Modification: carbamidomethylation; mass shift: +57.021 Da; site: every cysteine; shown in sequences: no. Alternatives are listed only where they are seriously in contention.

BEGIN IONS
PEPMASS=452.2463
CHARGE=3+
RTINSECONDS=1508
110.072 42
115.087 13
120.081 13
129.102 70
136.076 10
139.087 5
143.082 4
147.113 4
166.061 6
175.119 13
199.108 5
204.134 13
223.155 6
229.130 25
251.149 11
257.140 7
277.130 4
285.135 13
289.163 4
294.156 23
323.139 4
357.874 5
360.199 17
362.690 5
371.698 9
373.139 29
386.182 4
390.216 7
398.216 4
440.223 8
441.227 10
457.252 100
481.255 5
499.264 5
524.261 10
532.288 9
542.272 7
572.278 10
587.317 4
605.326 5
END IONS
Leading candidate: [+43.0058]-LHFTIKDPANR
Reliability: confident
Modifications: carbamylation on the N-terminus | Theoretical neutral mass: 1353.7153 Da | Precursor error: +1.3 ppm | Intensity explained: 69% | Backbone bonds with an ion: 8 of 10 | Protein match: Lysosomal alpha-glucosidase (GAA, P10253) | Organism: Homo sapiens
Peaks accounted for: 457.25 y4; 129.10 a1; 110.07 immonium H; 229.13 y4++; 294.16 b2; 360.20 y3; 120.08 immonium F; 175.12 y1; 285.14 internal-HF; 572.28 y5; 524.26 b4-H2O; 441.23 b3; 440.22 y4-NH3; 542.27 b4; 257.14 internal-HF-CO; 499.26 internal-HFTI; 386.18 internal-HFT; 289.16 y2

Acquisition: Derived from Homo sapiens. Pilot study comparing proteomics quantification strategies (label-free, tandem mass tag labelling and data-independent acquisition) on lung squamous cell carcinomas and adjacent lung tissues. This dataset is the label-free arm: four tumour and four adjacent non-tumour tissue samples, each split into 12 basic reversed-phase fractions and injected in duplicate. Conditions of this sample: material: lung tissue; clinical group: adjacent non-tumor lung; method: label-free LC-MS/MS, Q Exactive, basic reversed-phase fractionation; fraction: bRPLC fraction 09. Proteins were cut into peptides with trypsin. Fragmented using HCD.